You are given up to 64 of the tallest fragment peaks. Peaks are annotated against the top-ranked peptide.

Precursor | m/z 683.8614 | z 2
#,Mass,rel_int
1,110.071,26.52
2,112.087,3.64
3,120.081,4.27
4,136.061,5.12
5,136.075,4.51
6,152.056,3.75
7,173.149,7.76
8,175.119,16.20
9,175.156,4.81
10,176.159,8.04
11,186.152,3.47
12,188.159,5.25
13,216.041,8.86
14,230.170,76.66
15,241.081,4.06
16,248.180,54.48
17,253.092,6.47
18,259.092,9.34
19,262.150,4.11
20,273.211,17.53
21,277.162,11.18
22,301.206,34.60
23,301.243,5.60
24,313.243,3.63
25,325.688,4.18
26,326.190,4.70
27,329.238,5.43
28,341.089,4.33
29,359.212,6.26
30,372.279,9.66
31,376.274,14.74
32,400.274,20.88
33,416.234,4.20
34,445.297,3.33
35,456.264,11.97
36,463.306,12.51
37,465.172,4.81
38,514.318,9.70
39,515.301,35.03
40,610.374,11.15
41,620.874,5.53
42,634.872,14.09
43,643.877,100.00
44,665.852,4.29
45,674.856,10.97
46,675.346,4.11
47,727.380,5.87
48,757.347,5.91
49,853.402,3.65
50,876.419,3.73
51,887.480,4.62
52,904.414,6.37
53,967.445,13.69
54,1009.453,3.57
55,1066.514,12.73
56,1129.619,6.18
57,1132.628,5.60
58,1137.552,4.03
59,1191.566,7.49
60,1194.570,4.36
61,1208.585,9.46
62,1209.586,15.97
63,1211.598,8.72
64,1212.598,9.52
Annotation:
immonium F 120.081
immonium Y 136.075
immonium Y(ph) 216.041
whole tag 230.170
a_1 273.211
b_1 301.206
a_2 372.279
y_1 376.274
b_2 400.274
y_2-H2O 445.297
y_2 463.306
b_3 514.318
y_3 610.374
precursor-H3PO4^2 634.872
precursor-H2O^2 674.856
precursor-NH3^2 675.346
b_4 757.347
y_4 853.402
a_5 876.419
b_5 904.414
y_5 967.445
y_6 1066.514
ID: [+229.1629]-AVNY[+79.9663]FSK[+229.1629]
Est. probability: 0.99
Elemental formula: C55[13C]8H98N11[15N]2O18P | Error: -1.2 ppm | Explained intensity: 40% | Protein match: Clathrin heavy chain 1 (CLTC, Q00610) | Residues: 1435-1441 | Taxon: Homo sapiens | Precursor neutral mass: 1365.708 Da

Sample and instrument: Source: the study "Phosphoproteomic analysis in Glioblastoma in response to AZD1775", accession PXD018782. The sample was taken from Homo sapiens. Urea lysis, DTT/iodoacetamide, trypsin digestion, C18 desalting, TMT6/TMT10 (or TMT5) labelling; phosphotyrosine immunoprecipitation plus Fe-NTA spin column enrichment (supernatant kept); nanoLC on Agilent 1200 with Q Exactive/HF data-dependent acquisition. Recorded for this sample: strain: patient-derived xenograft line GBM12; material: glioblastoma xenograft tumour tissue; health: glioblastoma; method: TMT10plex labelling. The digest was prepared with trypsin. The fragments were produced by HCD.